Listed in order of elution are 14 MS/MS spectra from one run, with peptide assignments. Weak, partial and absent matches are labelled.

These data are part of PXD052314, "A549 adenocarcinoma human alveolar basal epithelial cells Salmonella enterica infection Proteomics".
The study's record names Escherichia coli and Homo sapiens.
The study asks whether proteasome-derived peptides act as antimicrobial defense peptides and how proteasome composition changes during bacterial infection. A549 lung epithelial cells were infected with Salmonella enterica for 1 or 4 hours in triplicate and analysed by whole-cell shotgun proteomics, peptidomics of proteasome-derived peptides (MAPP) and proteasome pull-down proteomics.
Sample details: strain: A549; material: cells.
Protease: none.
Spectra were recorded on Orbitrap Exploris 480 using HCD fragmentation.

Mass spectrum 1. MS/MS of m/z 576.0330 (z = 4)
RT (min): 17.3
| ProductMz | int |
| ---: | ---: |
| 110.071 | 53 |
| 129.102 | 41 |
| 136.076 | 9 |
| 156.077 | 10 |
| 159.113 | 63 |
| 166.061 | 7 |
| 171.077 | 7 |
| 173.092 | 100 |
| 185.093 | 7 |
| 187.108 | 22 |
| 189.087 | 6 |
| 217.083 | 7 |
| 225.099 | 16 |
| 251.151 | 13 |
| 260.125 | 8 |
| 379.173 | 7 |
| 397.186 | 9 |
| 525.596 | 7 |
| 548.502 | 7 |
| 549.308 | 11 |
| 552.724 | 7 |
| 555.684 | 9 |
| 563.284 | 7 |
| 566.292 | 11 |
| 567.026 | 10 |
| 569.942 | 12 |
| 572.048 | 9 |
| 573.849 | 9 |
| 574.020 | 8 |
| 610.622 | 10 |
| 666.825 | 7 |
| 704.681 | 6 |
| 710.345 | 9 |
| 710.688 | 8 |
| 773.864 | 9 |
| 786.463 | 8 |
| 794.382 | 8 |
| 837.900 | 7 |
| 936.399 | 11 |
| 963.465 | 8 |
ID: not identified

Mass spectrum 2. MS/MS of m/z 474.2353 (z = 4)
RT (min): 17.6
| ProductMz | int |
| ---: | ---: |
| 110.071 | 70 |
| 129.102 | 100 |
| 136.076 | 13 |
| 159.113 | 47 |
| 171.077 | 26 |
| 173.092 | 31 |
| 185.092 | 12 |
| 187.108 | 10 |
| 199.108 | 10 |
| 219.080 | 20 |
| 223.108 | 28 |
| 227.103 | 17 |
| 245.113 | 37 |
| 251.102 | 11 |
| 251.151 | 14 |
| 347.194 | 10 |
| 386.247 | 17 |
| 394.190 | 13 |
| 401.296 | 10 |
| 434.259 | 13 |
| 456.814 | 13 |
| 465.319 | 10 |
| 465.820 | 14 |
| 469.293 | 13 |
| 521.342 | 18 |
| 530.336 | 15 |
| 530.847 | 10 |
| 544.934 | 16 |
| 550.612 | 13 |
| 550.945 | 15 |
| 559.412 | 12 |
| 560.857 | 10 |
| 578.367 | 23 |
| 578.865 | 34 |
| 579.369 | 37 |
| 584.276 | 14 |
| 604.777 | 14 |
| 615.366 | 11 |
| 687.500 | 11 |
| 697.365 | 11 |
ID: RALQHSYLHKDEGNPE, 60%; anything else, 40%
Ion assignments: 110.071 H immonium, 136.076 Y immonium, 227.103 y2-H2O+, 245.113 y2+, 347.194 b6++, 469.293 b4+, 550.612 b14+++, 550.945 b14+++ M+1

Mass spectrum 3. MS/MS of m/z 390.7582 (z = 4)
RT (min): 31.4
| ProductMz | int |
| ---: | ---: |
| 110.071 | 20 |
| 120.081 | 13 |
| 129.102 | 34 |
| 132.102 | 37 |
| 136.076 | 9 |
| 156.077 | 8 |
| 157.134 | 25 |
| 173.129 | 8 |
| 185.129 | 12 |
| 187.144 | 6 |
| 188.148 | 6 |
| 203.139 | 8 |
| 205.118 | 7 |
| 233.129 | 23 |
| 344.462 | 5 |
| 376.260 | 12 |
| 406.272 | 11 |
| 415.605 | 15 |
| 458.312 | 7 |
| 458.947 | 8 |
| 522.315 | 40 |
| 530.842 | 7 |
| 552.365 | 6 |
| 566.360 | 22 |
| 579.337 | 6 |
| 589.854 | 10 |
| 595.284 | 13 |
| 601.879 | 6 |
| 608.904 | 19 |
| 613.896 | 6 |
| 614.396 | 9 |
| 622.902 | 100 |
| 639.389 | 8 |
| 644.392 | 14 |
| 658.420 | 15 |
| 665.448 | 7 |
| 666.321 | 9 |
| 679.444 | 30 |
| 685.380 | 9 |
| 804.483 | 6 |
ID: LAKKHKRTPALIAL, 90%
Chemical formula: C72H130N22O16
Ion assignments: 110.071 H immonium, 132.102 y1+, 157.134 a2+, 185.129 b2+, 203.139 y2+, 415.605 b11+++, 530.842 b9++, 566.360 b10++, 613.896 b11-H2O++, 614.396 b11-H2O++ M+1, 622.902 b11++, 679.444 b12++

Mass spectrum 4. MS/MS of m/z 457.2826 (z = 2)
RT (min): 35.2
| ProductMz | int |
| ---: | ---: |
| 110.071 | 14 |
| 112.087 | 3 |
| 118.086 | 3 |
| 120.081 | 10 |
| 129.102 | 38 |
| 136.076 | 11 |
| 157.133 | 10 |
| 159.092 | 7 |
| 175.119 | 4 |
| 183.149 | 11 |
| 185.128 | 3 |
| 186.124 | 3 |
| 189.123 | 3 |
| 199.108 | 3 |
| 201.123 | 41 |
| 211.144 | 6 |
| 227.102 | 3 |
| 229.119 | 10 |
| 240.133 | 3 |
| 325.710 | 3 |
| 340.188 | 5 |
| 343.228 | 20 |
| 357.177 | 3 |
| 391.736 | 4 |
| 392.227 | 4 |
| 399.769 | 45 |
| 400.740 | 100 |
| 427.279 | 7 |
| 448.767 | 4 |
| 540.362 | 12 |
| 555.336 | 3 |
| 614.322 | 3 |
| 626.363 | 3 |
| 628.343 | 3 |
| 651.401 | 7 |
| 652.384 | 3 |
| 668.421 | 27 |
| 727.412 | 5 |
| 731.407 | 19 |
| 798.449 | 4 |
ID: KAARLQIN, 65%; anything else, 35%
Ion assignments: 112.087 R-NH3 immonium, 229.119 y2-NH3+, 325.710 b6-H2O++, 357.177 y3-NH3+, 427.279 b4+, 448.767 precursor-NH3++, 540.362 b5+, 626.363 y5-NH3+, 651.401 b6-NH3+, 668.421 b6+
Probable second peptide in the scan: ALSERAVAV (2+, m/z 458.27): 118.086 y1+, 185.128 b2+, 189.123 y2+, 628.343 b6+, 727.412 b7+, 731.407 y7+, 798.449 b8+

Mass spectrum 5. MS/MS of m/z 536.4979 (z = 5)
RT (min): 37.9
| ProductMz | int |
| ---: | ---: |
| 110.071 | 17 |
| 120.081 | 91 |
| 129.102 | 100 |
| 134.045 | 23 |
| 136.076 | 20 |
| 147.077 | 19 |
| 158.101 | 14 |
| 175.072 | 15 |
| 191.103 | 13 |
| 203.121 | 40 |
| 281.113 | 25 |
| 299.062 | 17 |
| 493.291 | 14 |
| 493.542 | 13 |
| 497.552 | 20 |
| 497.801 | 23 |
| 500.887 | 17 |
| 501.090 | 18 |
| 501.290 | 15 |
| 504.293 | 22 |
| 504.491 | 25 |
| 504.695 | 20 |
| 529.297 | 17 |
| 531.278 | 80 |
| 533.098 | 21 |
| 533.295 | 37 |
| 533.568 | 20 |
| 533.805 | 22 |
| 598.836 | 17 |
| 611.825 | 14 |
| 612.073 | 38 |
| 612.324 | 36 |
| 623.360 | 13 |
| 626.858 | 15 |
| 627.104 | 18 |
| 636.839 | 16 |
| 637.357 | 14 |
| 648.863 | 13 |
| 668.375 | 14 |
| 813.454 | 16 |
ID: SSLKDERIQASKKLKGPQKFQFD, 60%; anything else, 40%
Ion assignments: 120.081 F immonium, 134.045 y1+, 147.077 a2+, 175.072 b2+, 281.113 y2+, 531.278 b5+, 533.098 precursor-NH3^5, 533.295 precursor-NH3^5 M+1, 668.375 y11++

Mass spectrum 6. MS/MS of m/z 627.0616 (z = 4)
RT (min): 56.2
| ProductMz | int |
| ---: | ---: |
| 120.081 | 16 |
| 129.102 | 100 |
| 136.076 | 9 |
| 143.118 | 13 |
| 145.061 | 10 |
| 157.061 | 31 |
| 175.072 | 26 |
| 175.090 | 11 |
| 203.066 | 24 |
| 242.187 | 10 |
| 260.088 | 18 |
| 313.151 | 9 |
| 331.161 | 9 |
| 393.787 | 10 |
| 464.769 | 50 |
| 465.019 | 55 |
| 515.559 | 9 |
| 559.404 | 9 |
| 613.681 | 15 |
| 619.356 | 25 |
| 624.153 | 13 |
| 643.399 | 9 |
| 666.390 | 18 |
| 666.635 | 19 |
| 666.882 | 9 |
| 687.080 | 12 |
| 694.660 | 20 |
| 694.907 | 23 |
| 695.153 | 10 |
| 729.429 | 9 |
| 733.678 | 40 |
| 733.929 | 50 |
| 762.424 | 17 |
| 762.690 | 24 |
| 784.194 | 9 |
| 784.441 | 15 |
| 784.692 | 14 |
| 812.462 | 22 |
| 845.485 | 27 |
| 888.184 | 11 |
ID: no confident match

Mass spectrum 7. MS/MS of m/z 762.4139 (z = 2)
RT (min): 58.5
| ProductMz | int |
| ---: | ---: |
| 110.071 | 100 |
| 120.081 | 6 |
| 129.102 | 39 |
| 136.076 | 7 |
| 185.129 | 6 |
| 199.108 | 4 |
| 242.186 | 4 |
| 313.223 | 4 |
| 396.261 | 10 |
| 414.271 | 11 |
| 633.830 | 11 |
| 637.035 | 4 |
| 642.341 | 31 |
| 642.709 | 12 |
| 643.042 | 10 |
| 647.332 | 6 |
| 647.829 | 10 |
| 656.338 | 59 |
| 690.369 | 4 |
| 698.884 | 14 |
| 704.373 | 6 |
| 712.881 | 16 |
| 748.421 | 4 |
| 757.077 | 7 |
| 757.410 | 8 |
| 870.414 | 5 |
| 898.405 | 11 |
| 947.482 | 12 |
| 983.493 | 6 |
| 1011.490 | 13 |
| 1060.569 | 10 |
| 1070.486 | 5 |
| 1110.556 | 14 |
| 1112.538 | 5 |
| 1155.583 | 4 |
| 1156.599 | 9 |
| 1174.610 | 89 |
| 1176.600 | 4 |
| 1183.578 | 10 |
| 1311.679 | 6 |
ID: not identified

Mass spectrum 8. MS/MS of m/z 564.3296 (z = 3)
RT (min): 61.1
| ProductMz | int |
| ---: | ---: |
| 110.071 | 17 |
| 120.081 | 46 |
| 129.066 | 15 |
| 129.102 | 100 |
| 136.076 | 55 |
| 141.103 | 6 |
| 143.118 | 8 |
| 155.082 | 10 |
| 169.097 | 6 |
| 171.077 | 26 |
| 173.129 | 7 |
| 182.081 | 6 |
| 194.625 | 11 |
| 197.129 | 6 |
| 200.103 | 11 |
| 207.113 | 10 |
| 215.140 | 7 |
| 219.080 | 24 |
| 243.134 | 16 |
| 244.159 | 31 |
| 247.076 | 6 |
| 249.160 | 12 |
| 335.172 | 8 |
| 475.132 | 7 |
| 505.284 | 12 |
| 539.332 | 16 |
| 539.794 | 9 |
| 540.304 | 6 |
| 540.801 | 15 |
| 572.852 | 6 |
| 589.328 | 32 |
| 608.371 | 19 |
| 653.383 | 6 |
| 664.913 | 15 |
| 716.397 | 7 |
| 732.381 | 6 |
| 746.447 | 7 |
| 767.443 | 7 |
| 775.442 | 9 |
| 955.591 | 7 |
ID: AGAYIASQTVKKVIEI, 90%
Chemical formula: C77H131N19O23 | Organism: Homo sapiens
Ion assignments: 129.066 b2+, 136.076 Y immonium, 200.103 b3+, 243.134 y2-H2O+, 572.852 y10++, 608.371 y11++, 664.913 y12++, 746.447 y13++

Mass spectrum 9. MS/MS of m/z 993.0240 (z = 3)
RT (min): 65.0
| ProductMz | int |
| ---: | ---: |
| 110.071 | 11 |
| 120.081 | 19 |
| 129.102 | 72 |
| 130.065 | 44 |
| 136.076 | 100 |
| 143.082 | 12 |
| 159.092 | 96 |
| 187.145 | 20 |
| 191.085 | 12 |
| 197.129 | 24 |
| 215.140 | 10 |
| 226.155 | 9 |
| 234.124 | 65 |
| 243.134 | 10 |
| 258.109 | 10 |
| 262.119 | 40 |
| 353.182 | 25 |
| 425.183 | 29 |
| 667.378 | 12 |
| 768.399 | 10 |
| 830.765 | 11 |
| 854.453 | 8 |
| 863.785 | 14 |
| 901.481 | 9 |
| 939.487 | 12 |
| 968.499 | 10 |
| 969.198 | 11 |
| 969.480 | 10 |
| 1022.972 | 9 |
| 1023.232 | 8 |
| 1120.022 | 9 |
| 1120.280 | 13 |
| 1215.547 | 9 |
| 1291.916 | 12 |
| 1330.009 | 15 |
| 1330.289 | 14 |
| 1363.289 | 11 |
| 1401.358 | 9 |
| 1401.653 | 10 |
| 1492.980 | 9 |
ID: unassigned

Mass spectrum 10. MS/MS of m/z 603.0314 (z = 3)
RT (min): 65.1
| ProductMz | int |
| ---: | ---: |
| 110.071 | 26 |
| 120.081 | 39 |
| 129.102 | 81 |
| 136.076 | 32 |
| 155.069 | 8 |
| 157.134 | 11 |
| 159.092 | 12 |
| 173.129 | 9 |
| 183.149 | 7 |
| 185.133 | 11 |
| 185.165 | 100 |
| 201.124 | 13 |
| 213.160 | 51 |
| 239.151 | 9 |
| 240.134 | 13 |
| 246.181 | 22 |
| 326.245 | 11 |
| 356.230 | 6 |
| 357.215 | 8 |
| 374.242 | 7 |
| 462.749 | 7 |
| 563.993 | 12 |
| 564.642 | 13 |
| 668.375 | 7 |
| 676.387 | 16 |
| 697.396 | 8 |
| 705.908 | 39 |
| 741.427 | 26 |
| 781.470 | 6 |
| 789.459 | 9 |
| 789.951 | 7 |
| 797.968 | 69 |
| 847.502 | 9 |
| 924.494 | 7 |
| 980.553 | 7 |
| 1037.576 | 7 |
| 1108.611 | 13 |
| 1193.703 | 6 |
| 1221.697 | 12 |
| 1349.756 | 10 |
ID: LVLAPTRELAQQIQKV, 90%
Chemical formula: C81H143N23O23
Ion assignments: 185.165 a2+, 213.160 b2+, 246.181 y2+, 326.245 b3+, 356.230 y3-H2O+, 357.215 y3-NH3+, 374.242 y3+, 668.375 int(PTRELA), 697.396 y12-NH3++, 705.908 y12++, 741.427 y13++, 789.459 y14-NH3++, 797.968 y14++, 847.502 y15++

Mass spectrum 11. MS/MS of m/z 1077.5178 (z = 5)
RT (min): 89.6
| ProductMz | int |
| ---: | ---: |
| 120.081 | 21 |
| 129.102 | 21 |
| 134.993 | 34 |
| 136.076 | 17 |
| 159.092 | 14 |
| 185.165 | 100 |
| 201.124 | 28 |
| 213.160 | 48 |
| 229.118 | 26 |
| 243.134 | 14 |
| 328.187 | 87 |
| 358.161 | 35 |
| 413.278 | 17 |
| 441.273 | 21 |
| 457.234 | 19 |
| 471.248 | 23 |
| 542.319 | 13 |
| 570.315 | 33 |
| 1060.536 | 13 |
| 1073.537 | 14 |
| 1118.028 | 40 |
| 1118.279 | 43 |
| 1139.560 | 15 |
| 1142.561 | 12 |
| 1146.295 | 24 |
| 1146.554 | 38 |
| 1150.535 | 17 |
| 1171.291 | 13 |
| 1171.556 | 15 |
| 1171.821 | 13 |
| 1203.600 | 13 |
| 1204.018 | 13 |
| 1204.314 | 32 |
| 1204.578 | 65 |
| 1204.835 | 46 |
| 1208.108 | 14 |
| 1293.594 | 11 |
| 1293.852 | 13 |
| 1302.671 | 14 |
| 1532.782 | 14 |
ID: no reliable match

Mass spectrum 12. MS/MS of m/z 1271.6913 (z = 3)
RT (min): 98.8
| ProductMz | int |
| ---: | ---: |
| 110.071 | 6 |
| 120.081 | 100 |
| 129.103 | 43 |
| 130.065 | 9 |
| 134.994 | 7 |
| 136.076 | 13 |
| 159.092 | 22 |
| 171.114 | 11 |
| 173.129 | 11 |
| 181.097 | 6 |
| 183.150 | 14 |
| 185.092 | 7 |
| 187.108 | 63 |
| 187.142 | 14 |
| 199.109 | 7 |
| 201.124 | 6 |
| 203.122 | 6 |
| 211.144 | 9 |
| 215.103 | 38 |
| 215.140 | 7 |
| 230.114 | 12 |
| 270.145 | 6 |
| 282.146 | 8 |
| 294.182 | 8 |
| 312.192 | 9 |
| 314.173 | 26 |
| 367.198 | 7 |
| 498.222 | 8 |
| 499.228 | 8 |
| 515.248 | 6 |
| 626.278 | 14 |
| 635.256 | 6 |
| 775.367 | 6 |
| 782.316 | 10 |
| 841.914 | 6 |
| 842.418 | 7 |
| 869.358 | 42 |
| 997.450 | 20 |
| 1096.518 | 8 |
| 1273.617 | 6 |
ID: no reliable match

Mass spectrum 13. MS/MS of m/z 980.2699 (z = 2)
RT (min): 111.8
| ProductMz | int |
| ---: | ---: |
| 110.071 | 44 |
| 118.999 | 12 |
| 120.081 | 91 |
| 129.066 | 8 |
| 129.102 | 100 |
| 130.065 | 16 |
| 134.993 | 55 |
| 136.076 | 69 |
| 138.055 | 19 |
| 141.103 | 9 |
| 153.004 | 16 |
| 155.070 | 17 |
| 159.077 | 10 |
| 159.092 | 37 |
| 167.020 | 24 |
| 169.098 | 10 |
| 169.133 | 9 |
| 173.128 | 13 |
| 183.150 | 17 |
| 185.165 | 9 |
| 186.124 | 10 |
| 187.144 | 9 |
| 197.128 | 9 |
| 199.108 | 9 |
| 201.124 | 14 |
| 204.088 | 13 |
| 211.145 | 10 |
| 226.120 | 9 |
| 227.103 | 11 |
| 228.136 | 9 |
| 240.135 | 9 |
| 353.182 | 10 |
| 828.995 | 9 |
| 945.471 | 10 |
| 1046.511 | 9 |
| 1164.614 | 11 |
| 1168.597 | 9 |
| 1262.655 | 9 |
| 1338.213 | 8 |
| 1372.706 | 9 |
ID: none found

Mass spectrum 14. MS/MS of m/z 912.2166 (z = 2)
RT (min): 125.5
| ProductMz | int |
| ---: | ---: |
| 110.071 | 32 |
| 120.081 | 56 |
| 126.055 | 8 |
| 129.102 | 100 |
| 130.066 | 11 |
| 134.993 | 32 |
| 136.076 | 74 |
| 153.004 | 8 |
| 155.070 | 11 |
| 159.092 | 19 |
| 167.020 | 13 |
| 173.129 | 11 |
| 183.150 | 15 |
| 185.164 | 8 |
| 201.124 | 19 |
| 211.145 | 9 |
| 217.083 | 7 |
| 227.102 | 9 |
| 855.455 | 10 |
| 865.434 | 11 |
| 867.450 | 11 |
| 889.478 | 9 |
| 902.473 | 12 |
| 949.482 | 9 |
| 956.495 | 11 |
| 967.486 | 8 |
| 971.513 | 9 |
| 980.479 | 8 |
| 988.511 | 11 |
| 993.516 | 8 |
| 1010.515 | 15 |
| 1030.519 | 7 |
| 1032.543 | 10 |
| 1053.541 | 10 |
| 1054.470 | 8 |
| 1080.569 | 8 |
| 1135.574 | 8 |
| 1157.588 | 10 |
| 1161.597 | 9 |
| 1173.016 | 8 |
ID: unidentified